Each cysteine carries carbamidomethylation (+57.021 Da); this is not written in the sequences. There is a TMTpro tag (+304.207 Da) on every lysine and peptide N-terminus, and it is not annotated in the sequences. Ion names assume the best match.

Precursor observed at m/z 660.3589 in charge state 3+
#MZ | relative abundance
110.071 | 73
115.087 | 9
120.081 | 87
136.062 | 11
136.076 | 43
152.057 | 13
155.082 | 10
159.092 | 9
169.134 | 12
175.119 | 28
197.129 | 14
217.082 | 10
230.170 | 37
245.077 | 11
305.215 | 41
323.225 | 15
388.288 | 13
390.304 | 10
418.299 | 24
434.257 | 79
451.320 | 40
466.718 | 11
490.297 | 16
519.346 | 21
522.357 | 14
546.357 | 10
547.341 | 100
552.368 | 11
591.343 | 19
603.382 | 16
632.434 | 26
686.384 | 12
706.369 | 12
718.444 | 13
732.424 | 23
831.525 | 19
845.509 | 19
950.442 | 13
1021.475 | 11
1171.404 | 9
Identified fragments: 305.215 whole tag, 175.119 y1, 732.424 y6, 845.509 y7, 591.343 b4, 490.297 b3, 603.382 y5, 950.442 b7, 706.369 b5, 1021.475 b8
Peptide matches:
1. GAGTN(+0.98)EDALIEILTTR - 95%
Calculated monoisotopic mass: 1978.0543 Da | Share of listed intensity explained: 21% | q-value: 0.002 | Protein match: Annexin A3 (ANXA3, P12429) | Residues: 105-120 | Measured neutral mass: 1978.055 Da

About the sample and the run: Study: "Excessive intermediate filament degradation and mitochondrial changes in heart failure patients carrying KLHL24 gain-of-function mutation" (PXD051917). In terms of species, the sample is from Homo sapiens. Digestion was done with trypsin. The peptide ions were fragmented by HCD; the mass spectrometer was Orbitrap Exploris 480.